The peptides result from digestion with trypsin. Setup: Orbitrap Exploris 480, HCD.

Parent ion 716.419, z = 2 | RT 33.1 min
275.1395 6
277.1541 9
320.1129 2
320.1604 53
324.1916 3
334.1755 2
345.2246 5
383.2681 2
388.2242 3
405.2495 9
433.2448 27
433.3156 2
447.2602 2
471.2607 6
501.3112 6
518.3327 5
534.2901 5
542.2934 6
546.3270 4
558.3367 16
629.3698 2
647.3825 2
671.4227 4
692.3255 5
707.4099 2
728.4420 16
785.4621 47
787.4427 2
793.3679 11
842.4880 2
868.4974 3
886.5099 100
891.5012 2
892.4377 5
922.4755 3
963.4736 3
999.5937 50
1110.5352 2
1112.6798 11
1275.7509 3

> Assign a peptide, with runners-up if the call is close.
{"GVYLITGGLGGVGLR": "confident"}

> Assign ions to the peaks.
345.2246 → y3
501.3112 → y5
558.3367 → y6
671.4227 → y7
728.4420 → y8
785.4621 → y9
886.5099 → y10
999.5937 → y11
1112.6798 → y12
1275.7509 → y13
320.1604 → b3
433.2448 → b4
546.3270 → b5
647.3825 → b6
868.4974 → y10-18
629.3698 → b6-18
405.2495 → a4
518.3327 → a5
707.4099 → precursor-18^2
277.1541 → YL internal